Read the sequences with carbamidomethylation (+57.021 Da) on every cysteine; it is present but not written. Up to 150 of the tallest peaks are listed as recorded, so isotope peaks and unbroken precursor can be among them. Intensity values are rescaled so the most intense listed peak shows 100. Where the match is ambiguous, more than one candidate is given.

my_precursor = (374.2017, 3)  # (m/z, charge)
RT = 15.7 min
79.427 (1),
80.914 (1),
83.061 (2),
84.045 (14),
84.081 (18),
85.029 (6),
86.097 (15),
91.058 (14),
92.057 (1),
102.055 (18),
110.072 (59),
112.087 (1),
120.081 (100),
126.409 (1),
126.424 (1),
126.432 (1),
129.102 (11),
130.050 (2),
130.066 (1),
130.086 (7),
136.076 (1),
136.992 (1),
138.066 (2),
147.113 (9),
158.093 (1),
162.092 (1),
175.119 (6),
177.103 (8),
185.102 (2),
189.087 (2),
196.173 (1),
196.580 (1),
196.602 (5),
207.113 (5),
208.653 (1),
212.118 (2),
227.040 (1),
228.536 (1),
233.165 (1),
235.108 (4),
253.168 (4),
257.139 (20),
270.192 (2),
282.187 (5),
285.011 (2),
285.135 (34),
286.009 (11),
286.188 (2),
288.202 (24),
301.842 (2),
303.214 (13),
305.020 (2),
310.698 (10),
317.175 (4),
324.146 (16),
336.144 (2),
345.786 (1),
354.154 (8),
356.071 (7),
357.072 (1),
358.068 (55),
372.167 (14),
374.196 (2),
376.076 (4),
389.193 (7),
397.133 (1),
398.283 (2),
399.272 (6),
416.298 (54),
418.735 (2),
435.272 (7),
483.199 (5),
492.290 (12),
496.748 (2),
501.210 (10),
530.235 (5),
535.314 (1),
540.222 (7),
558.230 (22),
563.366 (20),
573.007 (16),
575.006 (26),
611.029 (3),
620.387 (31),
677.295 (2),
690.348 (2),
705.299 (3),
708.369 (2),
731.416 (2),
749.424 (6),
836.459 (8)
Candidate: HFSEGFLRK
P(correct): 99%
Alternatives: none
Calculated monoisotopic mass: 1119.5825 Da; Precursor mass error: +0.7 ppm; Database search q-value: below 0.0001; Source protein: Glycosyl hydrolase family 13 catalytic domain-containing protein (SMACR_08188, A0A8S8ZMW5); Species: Sordaria macrospora; Measured neutral mass: 1119.583 Da
Fragment assignments: y1 at 147.113; y2 at 303.214; y3 at 416.298; y3^2 at 208.653; y4 at 563.366; y4^2 at 282.187; y5 at 620.387; y5^2 at 310.698; y6 at 749.424; y7 at 836.459; y7^2 at 418.735; b2 at 285.135; b3 at 372.167; b4 at 501.210; b5 at 558.230; b6 at 705.299; y1-H2O at 129.102; y1-NH3 at 130.086; y2-NH3 at 286.188; y3-NH3 at 399.272; y6-H2O at 731.416; b3-H2O at 354.154; b4-H2O at 483.199; b5-H2O at 540.222; a2 at 257.139; a5 at 530.235; int(FS-CO) at 207.113; int(FS) at 235.108; int(LR) at 270.192; Imm-E-H2O at 84.045; Imm-K-NH3 at 84.081; Imm-L/I at 86.097; Imm-E at 102.055; Imm-H at 110.072; Imm-R-NH3 at 112.087; Imm-F at 120.081

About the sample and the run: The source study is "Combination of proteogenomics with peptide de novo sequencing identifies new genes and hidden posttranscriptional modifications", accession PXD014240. Material from Sordaria macrospora was analysed. Conditions of this sample: strain: R19027 (wild type); genotype: wild type; genome: PRJNA391581; material: mycelium; time: 7 days; medium: BMM liquid medium; method: trypsin digestion, pH 8. For digestion, trypsin was used.